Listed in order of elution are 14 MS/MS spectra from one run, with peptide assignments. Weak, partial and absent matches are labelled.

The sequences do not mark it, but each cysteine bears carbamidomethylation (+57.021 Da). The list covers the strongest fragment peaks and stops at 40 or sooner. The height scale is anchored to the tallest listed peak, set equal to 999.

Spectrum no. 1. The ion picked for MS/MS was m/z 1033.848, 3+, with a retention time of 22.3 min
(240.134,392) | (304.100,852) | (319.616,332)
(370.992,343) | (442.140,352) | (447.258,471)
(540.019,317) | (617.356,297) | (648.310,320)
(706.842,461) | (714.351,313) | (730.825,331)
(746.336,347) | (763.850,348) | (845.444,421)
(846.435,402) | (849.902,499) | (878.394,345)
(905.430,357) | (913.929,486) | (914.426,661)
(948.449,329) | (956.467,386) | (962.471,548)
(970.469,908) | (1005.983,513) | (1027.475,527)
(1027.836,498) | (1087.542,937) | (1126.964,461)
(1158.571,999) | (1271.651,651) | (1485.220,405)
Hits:
1. KQAEQERQEAVDNATQLANQNNGLTQAK with an M+2 precursor, 90%
Modifications: none
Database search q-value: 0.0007
Protein: Myosin motor domain-containing protein (pdam_00004233, A0A3M6UH47)
Measured neutral mass: 3098.522 Da (M+2 peak)
Marked peaks: 447.258 (y4+); 617.356 (y6+); 845.444 (y8+); 1087.542 (y10+); 1158.571 (y11+); 1271.651 (y12+); 1485.220 (y27++); 714.351 (b6+); 706.842 (b12++); 763.850 (b13++); 849.902 (b15++); 913.929 (b16++); 970.469 (b17++); 1005.983 (b18++); 956.467 (y9-NH3+); 240.134 (b2-NH3+); 905.430 (b16-NH3++); 914.426 (b16++ M+1)

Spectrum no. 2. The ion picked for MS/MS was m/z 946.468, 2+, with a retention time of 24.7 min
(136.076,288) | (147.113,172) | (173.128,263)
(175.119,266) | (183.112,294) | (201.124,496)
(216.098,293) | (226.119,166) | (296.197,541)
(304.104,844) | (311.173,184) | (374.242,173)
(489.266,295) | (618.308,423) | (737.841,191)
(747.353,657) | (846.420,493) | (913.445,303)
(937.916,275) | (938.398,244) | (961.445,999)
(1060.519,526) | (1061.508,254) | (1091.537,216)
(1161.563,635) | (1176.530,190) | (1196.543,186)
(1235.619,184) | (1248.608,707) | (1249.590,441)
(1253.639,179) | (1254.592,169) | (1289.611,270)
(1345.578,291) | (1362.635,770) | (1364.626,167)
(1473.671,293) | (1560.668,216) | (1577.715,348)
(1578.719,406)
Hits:
1. VTLSQNSTVDVEEDQVK with an M+1 precursor, 98%
Modifications: none
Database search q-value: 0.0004
Protein: DNA sliding clamp PCNA (pdam_00005081, A0A3M6T6N4)
Measured neutral mass: 1890.921 Da (M+1 peak)
Marked peaks: 147.113 (y1+); 374.242 (y3+); 489.266 (y4+); 618.308 (y5+); 747.353 (y6+); 846.420 (y7+); 961.445 (y8+); 1060.519 (y9+); 1161.563 (y10+); 1248.608 (y11+); 1362.635 (y12+); 1577.715 (y14+); 201.124 (b2+); 1473.671 (y13-NH3+); 183.112 (b2-H2O+); 296.197 (b3-H2O+); 173.128 (a2+); 216.098 (internal SQ); 1578.719 (y14+ M+1)

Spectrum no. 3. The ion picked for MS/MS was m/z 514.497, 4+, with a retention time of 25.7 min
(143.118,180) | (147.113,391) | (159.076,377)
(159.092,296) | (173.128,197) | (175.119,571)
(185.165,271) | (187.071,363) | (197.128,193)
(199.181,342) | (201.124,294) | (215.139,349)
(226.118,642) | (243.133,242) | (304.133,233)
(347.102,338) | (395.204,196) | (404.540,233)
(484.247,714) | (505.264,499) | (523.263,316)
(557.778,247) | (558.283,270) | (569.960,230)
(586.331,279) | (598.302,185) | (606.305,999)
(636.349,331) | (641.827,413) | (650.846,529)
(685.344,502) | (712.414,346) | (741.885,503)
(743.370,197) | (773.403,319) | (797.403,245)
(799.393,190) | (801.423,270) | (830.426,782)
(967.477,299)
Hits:
1. ADCPQLSAPFHGHIQGYR with an M+1 precursor, 98%
Modifications: only the fixed ones
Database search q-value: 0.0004
Protein: Sushi, von Willebrand factor type A, EGF and pentraxin domain-containing protein 1 (pdam_00018331, A0A3M6TIX2)
Measured neutral mass: 2053.959 Da (M+1 peak)
Marked peaks: 175.119 (y1+); 395.204 (y3+); 523.263 (y4+); 636.349 (y5+); 773.403 (y6+); 830.426 (y7+); 967.477 (y8+); 484.247 (y8++); 557.778 (y9++); 606.305 (y10++); 404.540 (y10+++); 641.827 (y11++); 685.344 (y12++); 741.885 (y13++); 569.960 (y15+++); 187.071 (b2+); 347.102 (b3+); 797.403 (y14-NH3++); 159.076 (a2+); 173.128 (internal LS-CO); 201.124 (internal LS); 226.118 (internal PQ); 558.283 (y9++ M+1)

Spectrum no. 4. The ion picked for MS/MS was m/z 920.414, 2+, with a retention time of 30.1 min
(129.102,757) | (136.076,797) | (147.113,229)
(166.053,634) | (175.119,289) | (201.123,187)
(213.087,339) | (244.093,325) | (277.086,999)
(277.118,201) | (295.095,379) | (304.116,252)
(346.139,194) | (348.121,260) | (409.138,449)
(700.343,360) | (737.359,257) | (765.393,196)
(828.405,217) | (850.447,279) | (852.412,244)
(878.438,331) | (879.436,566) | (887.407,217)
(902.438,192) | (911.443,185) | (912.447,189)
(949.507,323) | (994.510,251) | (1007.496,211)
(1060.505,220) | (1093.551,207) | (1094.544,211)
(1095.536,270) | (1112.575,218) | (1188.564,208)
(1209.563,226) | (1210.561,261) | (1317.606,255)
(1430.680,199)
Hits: unassigned
Measured neutral mass: 1838.813 Da

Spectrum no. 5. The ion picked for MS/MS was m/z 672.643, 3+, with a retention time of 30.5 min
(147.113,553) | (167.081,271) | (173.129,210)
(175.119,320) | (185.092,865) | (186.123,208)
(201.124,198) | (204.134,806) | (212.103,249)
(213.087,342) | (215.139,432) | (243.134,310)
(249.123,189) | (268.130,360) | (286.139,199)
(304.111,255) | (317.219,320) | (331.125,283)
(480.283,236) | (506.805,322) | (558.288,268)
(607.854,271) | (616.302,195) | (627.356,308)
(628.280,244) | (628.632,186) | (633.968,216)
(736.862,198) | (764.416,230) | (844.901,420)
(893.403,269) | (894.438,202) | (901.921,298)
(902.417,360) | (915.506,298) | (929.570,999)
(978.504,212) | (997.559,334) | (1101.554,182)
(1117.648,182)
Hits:
1. DPNSEELDHDVHFYIGK with an M+1 precursor, 95%
2. DPN(+0.98)SEELDHDVHFYIGK, 5%
Modifications: none
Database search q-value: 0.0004
Measured neutral mass: 2014.907 Da (M+1 peak)
Marked peaks (first sequence): 147.113 (y1+); 204.134 (y2+); 317.219 (y3+); 480.283 (y4+); 627.356 (y5+); 764.416 (y6+); 978.504 (y8+); 558.288 (y9++); 736.862 (y12++); 844.901 (y14++); 901.921 (y15++); 633.968 (y16+++); 213.087 (b2+); 186.123 (y2-H2O+); 893.403 (y15-NH3++); 185.092 (a2+); 212.103 (internal PN); 215.139 (internal EL-CO); 243.134 (internal EL); 331.125 (internal NSE); 902.417 (y15++ M+1)

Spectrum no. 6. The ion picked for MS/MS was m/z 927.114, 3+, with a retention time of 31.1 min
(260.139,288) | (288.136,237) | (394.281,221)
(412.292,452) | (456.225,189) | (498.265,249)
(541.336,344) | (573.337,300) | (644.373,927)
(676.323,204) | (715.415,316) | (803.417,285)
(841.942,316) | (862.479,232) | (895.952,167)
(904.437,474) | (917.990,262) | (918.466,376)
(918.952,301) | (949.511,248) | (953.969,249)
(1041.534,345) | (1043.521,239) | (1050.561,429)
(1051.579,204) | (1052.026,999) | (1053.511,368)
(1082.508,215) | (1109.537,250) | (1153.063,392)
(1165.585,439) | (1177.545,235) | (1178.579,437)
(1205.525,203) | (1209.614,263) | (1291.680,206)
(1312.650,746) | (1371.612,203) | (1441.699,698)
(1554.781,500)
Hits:
1. SVTWSDPVVSDNAELHDPNAAPTVTR with an M+1 precursor, 90%
Modifications: none
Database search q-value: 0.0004
Protein: Sushi, von Willebrand factor type A, EGF and pentraxin domain-containing protein 1 (pdam_00014858, A0A3M6THX7)
Measured neutral mass: 2778.320 Da (M+1 peak)
Marked peaks: 573.337 (y5+); 644.373 (y6+); 715.415 (y7+); 1041.534 (y10+); 1178.579 (y11+); 1291.680 (y12+); 803.417 (y15++); 904.437 (y17++); 953.969 (y18++); 1052.026 (y20++); 1109.537 (y21++); 1153.063 (y22++); 1043.521 (y20-NH3++); 456.225 (b4-H2O+); 260.139 (internal TW-CO); 288.136 (internal TW)

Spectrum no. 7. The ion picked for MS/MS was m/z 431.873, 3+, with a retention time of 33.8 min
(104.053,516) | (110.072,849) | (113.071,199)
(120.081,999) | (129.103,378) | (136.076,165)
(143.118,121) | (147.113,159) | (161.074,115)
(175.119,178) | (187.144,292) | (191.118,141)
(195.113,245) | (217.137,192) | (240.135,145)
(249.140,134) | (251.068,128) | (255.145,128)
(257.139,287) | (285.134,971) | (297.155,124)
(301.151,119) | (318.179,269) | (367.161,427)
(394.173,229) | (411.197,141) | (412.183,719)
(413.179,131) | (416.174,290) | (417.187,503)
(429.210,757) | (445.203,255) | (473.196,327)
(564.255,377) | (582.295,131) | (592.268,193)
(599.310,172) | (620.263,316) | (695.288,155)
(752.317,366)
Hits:
1. KGDQLGMFHFGG, 99%
Modifications: none
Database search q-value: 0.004
Measured neutral mass: 1292.597 Da
Marked peaks: 417.187 (y4+); 564.255 (y5+); 695.288 (y6+); 752.317 (y7+); 301.151 (b3+); 429.210 (b4+); 599.310 (b6+); 411.197 (b4-H2O+); 412.183 (b4-NH3+); 582.295 (b6-NH3+); 257.139 (internal FH-CO); 285.134 (internal FH); 416.174 (internal MFH); 473.196 (internal GMFH); 104.053 (M immonium); 110.072 (H immonium); 120.081 (F immonium)

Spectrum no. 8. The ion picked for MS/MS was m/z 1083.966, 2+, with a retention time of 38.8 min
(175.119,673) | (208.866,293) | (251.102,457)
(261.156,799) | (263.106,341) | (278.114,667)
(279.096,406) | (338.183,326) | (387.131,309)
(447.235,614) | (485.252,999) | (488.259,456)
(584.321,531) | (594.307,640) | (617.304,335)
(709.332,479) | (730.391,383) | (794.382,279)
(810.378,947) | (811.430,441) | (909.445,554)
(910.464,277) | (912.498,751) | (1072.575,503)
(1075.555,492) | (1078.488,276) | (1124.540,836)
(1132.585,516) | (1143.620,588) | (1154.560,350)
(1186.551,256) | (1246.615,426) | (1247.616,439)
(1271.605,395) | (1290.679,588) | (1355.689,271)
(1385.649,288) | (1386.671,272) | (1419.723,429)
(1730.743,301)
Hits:
1. YNSADDDNFSQVTDFWNK with an M+1 precursor, 95%
Modifications: none
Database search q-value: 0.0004
Measured neutral mass: 2165.917 Da (M+1 peak)
Marked peaks: 261.156 (y2+); 447.235 (y3+); 594.307 (y4+); 709.332 (y5+); 810.378 (y6+); 909.445 (y7+); 1124.540 (y9+); 1271.605 (y10+); 1385.649 (y11+); 1730.743 (y14+); 278.114 (b2+)

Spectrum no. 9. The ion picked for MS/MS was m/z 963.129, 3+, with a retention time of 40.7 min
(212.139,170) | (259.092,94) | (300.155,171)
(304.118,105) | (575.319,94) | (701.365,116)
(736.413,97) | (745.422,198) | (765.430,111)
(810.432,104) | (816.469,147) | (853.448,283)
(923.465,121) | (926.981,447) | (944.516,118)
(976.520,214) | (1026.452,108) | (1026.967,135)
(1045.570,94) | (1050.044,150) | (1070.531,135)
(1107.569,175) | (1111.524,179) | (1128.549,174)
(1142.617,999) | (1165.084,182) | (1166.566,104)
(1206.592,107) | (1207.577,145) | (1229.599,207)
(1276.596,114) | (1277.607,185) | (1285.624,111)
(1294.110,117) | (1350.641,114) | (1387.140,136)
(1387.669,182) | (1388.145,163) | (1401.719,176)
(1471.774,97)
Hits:
1. LGEEEDDFVFSFSNKPTQAGIELTGR with an M+1 precursor, 99%
Modifications: none
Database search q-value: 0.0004
Protein: Vitellogenin domain-containing protein (pdam_00009293, A0A3M6TTU3)
Measured neutral mass: 2886.365 Da (M+1 peak)
Marked peaks: 575.319 (y5+); 745.422 (y7+); 816.469 (y8+); 944.516 (y9+); 1045.570 (y10+); 1142.617 (y11+); 1471.774 (y14+); 853.448 (y16++); 926.981 (y17++); 976.520 (y18++); 1050.044 (y19++); 1107.569 (y20++); 1165.084 (y21++); 1229.599 (y22++); 1294.110 (y23++); 1387.140 (y25++); 300.155 (b3+); 1277.607 (b23++); 1285.624 (y23-NH3++); 1026.967 (b18-H2O++); 259.092 (internal EE)

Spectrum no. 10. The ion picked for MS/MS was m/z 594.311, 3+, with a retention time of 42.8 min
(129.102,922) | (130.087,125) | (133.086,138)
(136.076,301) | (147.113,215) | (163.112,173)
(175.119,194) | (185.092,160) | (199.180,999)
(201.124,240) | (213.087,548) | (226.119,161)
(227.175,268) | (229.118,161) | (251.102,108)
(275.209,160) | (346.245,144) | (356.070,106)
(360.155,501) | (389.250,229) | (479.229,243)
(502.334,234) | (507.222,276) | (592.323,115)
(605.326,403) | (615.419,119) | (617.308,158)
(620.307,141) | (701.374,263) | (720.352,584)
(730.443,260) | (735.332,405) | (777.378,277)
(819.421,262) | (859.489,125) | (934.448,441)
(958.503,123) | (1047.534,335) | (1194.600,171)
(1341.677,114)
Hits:
1. LLPDFFLDVDGSDAKK with an M+1 precursor, 99%
Modifications: none
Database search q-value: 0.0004
Protein: Hydroxysteroid dehydrogenase-like protein 2 (PMEA_00029647, A0AAU9XUB0)
Measured neutral mass: 1779.911 Da (M+1 peak)
Marked peaks: 147.113 (y1+); 275.209 (y2+); 346.245 (y3+); 605.326 (y6+); 720.352 (y7+); 819.421 (y8+); 934.448 (y9+); 1047.534 (y10+); 1194.600 (y11+); 1341.677 (y12+); 777.378 (y14++); 227.175 (b2+); 129.102 (y1-H2O+); 130.087 (y1-NH3+); 199.180 (a2+); 185.092 (internal PD-CO); 201.124 (internal LD-CO); 213.087 (internal PD); 229.118 (internal LD); 360.155 (internal PDF); 507.222 (internal PDFF); 620.307 (internal PDFFL); 735.332 (internal PDFFLD)

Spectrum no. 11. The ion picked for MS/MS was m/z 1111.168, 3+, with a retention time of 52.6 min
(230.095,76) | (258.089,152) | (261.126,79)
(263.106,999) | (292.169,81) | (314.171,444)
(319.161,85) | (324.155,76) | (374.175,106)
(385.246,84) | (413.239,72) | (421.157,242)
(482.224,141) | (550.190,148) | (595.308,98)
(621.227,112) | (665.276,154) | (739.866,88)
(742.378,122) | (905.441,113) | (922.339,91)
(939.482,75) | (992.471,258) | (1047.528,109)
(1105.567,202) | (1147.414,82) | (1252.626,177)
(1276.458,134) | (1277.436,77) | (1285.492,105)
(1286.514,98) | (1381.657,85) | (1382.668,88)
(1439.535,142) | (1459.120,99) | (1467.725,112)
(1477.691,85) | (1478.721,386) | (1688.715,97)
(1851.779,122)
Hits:
1. VVDVPQYEHFDDDEYPEFLSYFLYGDK with an M+2 precursor, 99%
Modifications: none
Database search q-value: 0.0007
Measured neutral mass: 3330.482 Da (M+2 peak)
Marked peaks: 319.161 (y3+); 482.224 (y4+); 595.308 (y5+); 742.378 (y6+); 905.441 (y7+); 992.471 (y8+); 1105.567 (y9+); 1252.626 (y10+); 1381.657 (y11+); 1478.721 (y12+); 739.866 (y12++); 1459.120 (y23++); 314.171 (b3+); 413.239 (b4+); 1688.715 (b14+); 1851.779 (b15+); 385.246 (a4+); 1382.668 (y11+ M+1)

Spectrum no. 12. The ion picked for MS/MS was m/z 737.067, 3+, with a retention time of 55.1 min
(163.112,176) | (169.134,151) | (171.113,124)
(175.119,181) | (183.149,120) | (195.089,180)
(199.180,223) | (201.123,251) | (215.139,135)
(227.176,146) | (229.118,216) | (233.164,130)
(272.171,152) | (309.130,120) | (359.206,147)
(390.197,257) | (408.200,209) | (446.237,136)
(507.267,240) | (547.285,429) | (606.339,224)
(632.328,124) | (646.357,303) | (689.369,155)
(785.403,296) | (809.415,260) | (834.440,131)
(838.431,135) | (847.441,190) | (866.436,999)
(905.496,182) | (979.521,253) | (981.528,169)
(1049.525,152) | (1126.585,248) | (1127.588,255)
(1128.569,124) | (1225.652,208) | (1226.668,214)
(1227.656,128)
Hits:
1. ILDESLNPVVFLGYVTSSPR with an M+3 precursor, 99%
Modifications: none
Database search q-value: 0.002
Measured neutral mass: 2208.179 Da (M+3 peak)
Marked peaks: 175.119 (y1+); 272.171 (y2+); 359.206 (y3+); 446.237 (y4+); 547.285 (y5+); 646.357 (y6+); 809.415 (y7+); 866.436 (y8+); 979.521 (y9+); 1126.585 (y10+); 1225.652 (y11+); 227.176 (b2+); 785.403 (b7+); 981.528 (b9+); 1227.656 (b11+); 199.180 (a2+); 171.113 (internal LG); 201.123 (internal SL); 229.118 (internal LD); 1127.588 (y10+ M+1)

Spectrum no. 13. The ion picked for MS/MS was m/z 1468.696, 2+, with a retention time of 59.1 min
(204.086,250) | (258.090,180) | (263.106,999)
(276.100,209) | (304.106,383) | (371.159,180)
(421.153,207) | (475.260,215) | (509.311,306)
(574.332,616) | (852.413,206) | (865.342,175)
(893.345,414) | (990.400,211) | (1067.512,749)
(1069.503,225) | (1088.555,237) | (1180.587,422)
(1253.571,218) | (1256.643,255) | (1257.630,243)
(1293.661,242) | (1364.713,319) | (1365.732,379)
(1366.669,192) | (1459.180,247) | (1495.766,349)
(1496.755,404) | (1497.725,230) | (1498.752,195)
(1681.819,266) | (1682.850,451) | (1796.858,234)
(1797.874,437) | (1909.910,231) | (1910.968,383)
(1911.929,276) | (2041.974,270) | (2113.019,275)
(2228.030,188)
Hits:
1. SVGADNYDAMLDSVMALISQYDVGRDK with an M+3 precursor, 90%
Modifications: none
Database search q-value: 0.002
Protein: VWFA domain-containing protein (PMEA_00009234, A0AAU9WQ06)
Measured neutral mass: 2935.377 Da (M+3 peak)
Marked peaks: 475.260 (y4+); 574.332 (y5+); 852.413 (y7+); 1067.512 (y9+); 1180.587 (y10+); 1293.661 (y11+); 1364.713 (y12+); 1495.766 (y13+); 1681.819 (y15+); 1796.858 (y16+); 893.345 (b9+); 2228.030 (b21-NH3+); 1797.874 (y16+ M+1)

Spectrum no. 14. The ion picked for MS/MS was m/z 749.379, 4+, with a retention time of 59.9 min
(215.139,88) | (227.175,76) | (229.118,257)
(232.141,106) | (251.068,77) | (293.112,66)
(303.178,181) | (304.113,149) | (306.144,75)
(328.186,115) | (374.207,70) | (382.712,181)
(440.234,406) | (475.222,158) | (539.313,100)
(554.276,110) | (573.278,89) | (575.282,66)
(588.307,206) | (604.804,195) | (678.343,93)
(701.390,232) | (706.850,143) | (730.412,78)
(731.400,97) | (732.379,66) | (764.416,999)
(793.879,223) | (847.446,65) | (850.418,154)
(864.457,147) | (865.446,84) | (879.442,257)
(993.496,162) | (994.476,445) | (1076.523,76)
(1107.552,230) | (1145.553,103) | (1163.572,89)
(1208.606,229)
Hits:
1. DLVM(+15.99)LLYETSLLSSGFTLDDPQVHAGR with an M+1 precursor, 99%
Modifications: oxidation on M4
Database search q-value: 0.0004
Measured neutral mass: 2993.487 Da (M+1 peak)
Marked peaks: 232.141 (y2+); 303.178 (y3+); 440.234 (y4+); 764.416 (y7+); 382.712 (y7++); 879.442 (y8+); 994.476 (y9+); 1107.552 (y10+); 554.276 (y10++); 1208.606 (y11+); 604.804 (y11++); 678.343 (y12++); 706.850 (y13++); 793.879 (y15++); 850.418 (y16++); 229.118 (b2+); 328.186 (b3+); 475.222 (b4+); 588.307 (b5+); 701.390 (b6+); 864.457 (b7+); 993.496 (b8+); 1076.523 (b9-H2O+); 1163.572 (b10-H2O+); 215.139 (internal TL); 227.175 (internal LL); 293.112 (internal YE); 306.144 (internal GFT)

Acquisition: Sample: Pocillopora acuta. The sample: material: whole larvae (pool of 10); time: stage 4 settler. Peptides were produced with trypsin as the protease. The spectra come from Q Exactive HF, and fragmentation was by HCD.